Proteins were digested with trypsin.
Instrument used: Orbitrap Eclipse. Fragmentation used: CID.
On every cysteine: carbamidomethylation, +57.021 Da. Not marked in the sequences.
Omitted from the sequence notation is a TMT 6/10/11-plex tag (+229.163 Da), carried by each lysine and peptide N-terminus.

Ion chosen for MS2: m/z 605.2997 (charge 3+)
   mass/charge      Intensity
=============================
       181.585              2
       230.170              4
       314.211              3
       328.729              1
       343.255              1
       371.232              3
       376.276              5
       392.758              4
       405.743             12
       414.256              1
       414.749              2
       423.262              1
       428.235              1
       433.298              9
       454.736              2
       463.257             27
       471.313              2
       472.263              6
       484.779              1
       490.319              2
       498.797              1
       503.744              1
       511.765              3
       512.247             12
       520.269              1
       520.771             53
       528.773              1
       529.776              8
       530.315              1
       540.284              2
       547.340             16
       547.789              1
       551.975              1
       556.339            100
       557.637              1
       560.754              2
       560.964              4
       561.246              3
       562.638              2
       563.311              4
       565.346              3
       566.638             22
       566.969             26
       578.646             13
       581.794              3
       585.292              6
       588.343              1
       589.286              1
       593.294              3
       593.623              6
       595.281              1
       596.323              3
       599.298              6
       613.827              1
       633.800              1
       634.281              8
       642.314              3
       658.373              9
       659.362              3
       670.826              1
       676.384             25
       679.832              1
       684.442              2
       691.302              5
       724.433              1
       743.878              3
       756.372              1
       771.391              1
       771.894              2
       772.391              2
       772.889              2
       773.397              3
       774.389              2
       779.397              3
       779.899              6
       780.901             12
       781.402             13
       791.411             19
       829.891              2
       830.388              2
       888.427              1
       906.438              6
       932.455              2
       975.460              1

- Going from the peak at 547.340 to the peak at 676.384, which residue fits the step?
  The gap comes to 129.044. The residue that fits is glutamate (E), residue mass 129.043.

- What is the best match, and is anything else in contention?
  - LQRNS(ph)DDENGK (99%)

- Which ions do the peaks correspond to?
  520.771  b7-H3PO4++
463.257  b6-H3PO4++
676.384  y4
791.411  y5
547.340  y3
405.743  b5-H3PO4++
512.247  b6++
658.373  y4-H2O
433.298  y2
634.281  b8++
585.292  b8-H3PO4++
906.438  y6
599.298  parent-H2O+++
376.276  y1
691.302  b9++
230.170  intact tag
642.314  b9-H3PO4++
561.246  b7-NH3++
659.362  y4-NH3
773.397  y5-H2O
314.211  b3++
371.232  b4++
471.313  b2
454.736  b5++
560.754  b7-H2O++
774.389  y5-NH3
530.315  y3-NH3
724.433  b4-NH3
343.255  b1
975.460  y7-H3PO4
670.826  b10-H3PO4++
888.427  y6-H2O

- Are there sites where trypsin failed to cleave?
  1, after R3.

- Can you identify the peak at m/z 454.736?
  The peak at m/z 454.736 is assigned to b5++, which represents the first 5 residues (LQRNS), charge 2+.

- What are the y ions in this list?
  y1, y2, y3, y4, y5 and y6.

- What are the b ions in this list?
  b1, b2, b3, b4, b5, b6, b8 and b9.